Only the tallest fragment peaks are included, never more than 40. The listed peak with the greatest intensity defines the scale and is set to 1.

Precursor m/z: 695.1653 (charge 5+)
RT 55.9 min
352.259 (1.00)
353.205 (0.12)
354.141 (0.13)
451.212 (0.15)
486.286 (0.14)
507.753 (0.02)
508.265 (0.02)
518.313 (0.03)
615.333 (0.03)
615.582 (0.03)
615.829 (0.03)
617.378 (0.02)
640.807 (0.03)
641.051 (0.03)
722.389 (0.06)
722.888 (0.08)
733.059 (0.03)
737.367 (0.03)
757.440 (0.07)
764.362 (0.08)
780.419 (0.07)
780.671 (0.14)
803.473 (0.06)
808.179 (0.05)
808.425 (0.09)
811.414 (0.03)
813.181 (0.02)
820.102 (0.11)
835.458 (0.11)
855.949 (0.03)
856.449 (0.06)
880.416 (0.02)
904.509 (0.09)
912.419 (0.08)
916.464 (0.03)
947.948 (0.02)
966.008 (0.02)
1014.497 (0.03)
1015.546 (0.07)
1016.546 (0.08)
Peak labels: b3 (354.141), b8^2 (451.212), b9^2 (507.753), y13^2 (722.389), y13^2 M+1 (722.888), b20^3 (733.059), y7 (757.440), b7 (764.362), y22^3 (820.102), y8 (904.509), b9 (1014.497)
Candidate: SHEPEAIHIPHRKPQGVDPASFHFLDTPIAK (0.90)
Molecular formula: C158H239N45O44
Theoretical neutral mass: 3470.7848 Da
Precursor mass error: +1.5 ppm
Backbone bonds with an ion: 8 of 30
Protein match: Protein naked cuticle homolog 1 (NKD1, Q969G9)
Organism: Homo sapiens
Observed mass: 3470.790 Da
Stretches of unproven order: S1-E3, P4-I7, P10-D18, P19-A20, S21-H23, L25-K31

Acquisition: The sample originates from Homo sapiens. Digest: trypsin. The experiment used HCD for fragmentation.